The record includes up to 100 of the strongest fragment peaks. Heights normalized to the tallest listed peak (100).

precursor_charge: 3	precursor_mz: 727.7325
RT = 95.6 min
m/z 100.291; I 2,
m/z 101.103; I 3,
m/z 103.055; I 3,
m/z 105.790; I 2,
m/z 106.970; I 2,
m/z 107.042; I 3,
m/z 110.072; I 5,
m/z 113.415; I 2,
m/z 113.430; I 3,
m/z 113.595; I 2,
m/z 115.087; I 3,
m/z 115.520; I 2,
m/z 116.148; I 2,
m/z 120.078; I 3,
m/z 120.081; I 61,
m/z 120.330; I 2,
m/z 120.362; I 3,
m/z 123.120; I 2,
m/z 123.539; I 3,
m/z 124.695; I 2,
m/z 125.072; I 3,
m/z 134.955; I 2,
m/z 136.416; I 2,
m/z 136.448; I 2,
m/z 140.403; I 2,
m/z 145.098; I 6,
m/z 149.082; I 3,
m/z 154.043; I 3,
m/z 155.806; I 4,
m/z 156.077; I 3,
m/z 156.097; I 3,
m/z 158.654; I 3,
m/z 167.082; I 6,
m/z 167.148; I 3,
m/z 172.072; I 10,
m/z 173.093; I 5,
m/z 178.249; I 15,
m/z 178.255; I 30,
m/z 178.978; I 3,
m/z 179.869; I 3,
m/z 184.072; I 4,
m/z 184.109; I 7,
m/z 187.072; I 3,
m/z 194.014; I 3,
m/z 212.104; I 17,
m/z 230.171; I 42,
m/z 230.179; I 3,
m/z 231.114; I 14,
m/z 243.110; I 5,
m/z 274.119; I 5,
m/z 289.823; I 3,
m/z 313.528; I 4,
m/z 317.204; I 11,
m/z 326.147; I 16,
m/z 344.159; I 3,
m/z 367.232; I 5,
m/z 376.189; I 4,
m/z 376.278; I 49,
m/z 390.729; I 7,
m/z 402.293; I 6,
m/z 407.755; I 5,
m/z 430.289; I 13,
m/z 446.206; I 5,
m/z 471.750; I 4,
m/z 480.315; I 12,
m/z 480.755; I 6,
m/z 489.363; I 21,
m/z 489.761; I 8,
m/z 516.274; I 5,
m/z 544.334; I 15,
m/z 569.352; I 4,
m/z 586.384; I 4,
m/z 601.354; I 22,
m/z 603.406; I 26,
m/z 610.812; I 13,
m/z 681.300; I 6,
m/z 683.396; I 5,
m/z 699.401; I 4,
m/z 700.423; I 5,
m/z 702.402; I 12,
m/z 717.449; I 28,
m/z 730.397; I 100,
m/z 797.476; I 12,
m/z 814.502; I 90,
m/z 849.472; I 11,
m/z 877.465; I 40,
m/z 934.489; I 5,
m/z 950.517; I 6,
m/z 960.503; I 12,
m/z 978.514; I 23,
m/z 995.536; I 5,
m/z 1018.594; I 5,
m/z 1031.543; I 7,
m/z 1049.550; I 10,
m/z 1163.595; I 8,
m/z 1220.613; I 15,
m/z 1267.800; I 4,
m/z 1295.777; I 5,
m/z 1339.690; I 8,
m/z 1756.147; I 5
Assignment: [+229.1629]-SINGEFTANGFPNNLK[+229.1629], 0.99
Elemental formula: C92[13C]8H155N23[15N]2O29 | Calculated monoisotopic mass: 2180.1632 Da | Mass error: +5.7 ppm | Share of listed intensity explained: 71% | Bonds covered: 15 of 15 | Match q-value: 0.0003 | From protein: Peptidyl-prolyl cis-trans isomerase (Dhaf_2997, B8FYU7) | Protein positions: 78-93 | Neutral mass: 2180.176 Da | Peptide ends: one end was not made by the enzyme | Order not shown by the fragments: none
Matched peaks: 376.278 (y1+), 489.363 (y2+), 603.406 (y3+), 717.449 (y4+), 814.502 (y5+), 407.755 (y5++), 1018.594 (y7+), 317.204 (b1+), 430.289 (b2+), 544.334 (b3+), 601.354 (b4+), 730.397 (b5+), 877.465 (b6+), 978.514 (b7+), 1049.550 (b8+), 1163.595 (b9+), 1220.613 (b10+), 586.384 (y3-NH3+), 700.423 (y4-NH3+), 797.476 (y5-NH3+), 960.503 (b7-H2O+), 1031.543 (b8-H2O+), 402.293 (a2+), 702.402 (a5+), 849.472 (a6+), 950.517 (a7+), 145.098 (int TA-CO), 172.072 (int NG), 173.093 (int TA), 184.109 (int PN-CO), 187.072 (int GE), 212.104 (int PN), 243.110 (int ANG), 326.147 (int PNN), 344.159 (int TANG), 120.081 (imm F), 230.171 (cleaved tag)

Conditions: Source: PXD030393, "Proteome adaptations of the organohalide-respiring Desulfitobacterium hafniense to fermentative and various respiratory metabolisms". The specimen is from Desulfitobacterium hafniense DCB-2. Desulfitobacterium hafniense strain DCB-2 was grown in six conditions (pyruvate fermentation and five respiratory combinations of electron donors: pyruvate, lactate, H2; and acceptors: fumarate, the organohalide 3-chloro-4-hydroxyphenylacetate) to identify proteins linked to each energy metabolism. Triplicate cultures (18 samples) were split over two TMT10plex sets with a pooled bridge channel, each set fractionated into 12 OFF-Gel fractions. Digestion of the proteins employed trypsin. For these measurements the instrument was Orbitrap Fusion Lumos and fragmentation was done by HCD.